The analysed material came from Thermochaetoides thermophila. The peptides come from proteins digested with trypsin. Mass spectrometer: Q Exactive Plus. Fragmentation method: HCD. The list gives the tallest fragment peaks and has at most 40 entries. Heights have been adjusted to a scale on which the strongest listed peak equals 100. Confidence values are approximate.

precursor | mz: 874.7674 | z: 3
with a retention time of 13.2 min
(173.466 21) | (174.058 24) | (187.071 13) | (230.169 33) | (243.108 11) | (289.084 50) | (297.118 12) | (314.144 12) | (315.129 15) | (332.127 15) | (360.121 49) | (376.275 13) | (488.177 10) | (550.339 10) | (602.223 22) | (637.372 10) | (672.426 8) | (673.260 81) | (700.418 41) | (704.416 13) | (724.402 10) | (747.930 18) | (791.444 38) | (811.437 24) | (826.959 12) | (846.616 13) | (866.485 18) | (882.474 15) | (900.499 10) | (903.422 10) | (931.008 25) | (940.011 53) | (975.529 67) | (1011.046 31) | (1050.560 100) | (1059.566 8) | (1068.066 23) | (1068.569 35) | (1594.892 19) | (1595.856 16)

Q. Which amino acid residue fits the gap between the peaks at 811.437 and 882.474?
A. Subtraction gives 71.037, which matches the residue mass of alanine (A) (71.037).

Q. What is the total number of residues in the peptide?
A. 22 residues in total.

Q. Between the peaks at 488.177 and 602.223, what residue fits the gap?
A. The interval measures 114.046 and matches asparagine (N), residue mass 114.043.

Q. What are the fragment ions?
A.
- 376.275: y1 +K(+229.16)
- 550.339: y3 +SS
- 637.372: y4 +S
- 724.402: y5 +S
- 811.437: y6 +S
- 882.474: y7 +A
- 1050.560: y9 +PA
- 704.416: y10 2+ +K(+229.16)
- 747.930: y11 2+ +S
- 791.444: y12 2+ +S
- 826.959: y13 2+ +A
- 940.011: y15 2+ +EP
- 975.529: y16 2+ +A
- 1011.046: y17 2+ +A
- 1068.066: y18 2+ +N
- 174.058: b1 +(+42.01)-M
- 289.084: b2 +D
- 360.121: b3 +A
- 488.177: b4 +Q
- 602.223: b5 +N
- 673.260: b6 +A
- 866.485: y14-H2O 2+
- 931.008: y15-H2O 2+
- 332.127: a3
- 187.071: internal DA
- 243.108: internal QN
- 314.144: internal AQN
- 315.129: internal DAQ
- 700.418: internal PASSK(+229.16)
- 230.169: intact tag
- 1068.569: y18 2+ M+1

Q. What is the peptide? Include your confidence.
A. (+42.01)-MDAQNAAEPASSK(+229.16)PAASSSSSK(+229.16)
Conf.: fairly high

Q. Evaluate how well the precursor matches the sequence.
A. Taking 874.7742 as the calculated m/z, the error equals -7.8 ppm.

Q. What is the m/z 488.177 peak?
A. m/z 488.177 corresponds to b4, i.e. the first 4 residues (MDAQ), charge 1+.